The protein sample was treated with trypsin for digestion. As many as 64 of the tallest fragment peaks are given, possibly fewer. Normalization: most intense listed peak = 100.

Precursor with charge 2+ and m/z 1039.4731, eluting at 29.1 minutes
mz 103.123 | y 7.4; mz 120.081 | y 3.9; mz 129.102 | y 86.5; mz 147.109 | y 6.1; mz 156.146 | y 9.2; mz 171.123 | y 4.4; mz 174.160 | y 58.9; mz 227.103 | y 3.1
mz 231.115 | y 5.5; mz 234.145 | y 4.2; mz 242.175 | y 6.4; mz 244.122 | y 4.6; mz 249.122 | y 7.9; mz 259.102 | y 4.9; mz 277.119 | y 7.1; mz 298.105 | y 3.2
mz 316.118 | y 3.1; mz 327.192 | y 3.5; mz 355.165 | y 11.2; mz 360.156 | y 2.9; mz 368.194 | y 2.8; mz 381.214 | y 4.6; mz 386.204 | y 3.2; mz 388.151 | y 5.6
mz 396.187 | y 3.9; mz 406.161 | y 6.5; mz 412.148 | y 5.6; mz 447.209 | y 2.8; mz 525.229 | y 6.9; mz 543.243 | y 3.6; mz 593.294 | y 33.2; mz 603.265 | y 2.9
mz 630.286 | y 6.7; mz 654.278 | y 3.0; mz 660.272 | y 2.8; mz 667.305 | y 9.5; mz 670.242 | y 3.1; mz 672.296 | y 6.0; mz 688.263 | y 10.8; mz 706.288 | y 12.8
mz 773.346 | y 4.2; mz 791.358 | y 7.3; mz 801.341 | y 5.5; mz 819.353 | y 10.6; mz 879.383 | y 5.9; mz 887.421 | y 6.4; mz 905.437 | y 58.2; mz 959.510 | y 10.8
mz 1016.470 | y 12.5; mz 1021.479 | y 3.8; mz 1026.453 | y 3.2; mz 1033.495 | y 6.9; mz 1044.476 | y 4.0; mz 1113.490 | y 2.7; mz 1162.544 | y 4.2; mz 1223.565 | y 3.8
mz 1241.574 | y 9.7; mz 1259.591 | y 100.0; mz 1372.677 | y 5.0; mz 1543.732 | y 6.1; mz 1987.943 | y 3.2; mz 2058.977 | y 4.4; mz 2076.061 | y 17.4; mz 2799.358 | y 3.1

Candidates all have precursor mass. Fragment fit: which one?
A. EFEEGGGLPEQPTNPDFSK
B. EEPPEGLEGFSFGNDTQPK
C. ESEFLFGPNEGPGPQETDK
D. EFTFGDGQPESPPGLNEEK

A, which is EFEEGGGLPEQPTNPDFSK.

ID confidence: secure
Fragment matches:
mz,ion
120.081,imm(F)
129.102,y1-H2O
227.103,PE internal
234.145,y2
249.122,a2
277.119,b2
355.165,PEQ internal
360.156,PDF internal
381.214,y3
388.151,b3-H2O
406.161,b3
525.229,PTNPD internal
593.294,y5
667.305,PEQPTN internal
672.296,PTNPDF internal
688.263,b7-H2O
791.358,y7-NH3
801.341,b8-H2O
819.353,b8
887.421,y8-H2O
905.437,y8
1016.470,y9-NH3
1033.495,y9
1162.544,y10
1241.574,y11-H2O
1259.591,y11
1372.677,y12
1543.732,y15